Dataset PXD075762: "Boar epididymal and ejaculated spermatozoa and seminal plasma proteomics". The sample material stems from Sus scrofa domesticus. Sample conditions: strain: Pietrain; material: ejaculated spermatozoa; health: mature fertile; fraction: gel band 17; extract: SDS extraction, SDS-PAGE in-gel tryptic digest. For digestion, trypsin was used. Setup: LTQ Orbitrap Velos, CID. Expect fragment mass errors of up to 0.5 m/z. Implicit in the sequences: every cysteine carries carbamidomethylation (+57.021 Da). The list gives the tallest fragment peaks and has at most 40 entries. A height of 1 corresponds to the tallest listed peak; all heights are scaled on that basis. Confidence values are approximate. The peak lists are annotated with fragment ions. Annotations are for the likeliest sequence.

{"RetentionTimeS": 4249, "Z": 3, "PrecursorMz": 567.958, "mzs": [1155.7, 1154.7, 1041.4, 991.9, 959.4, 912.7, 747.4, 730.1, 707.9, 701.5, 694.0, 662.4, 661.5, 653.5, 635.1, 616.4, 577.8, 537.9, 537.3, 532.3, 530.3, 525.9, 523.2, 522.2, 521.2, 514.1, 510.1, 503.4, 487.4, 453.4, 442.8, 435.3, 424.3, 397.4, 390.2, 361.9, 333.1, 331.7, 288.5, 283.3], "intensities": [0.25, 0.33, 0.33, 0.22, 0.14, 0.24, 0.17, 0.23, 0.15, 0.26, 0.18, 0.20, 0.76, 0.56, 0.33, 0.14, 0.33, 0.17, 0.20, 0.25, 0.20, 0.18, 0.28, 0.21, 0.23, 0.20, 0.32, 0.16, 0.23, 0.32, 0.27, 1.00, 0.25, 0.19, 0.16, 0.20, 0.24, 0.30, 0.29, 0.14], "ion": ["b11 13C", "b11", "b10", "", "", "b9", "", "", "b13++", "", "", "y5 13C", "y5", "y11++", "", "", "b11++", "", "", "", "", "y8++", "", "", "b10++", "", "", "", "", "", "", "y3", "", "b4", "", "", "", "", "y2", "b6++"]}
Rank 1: DSGHPASPYEIIFLR - near certain, 99%
Mods: none
Monoisotopic mass: 1700.8522 Da
Cleavages seen: 8 of 14
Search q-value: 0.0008
Residues the ladder does not order: D1-H4, P5-A6, P8-Y9, L14-R15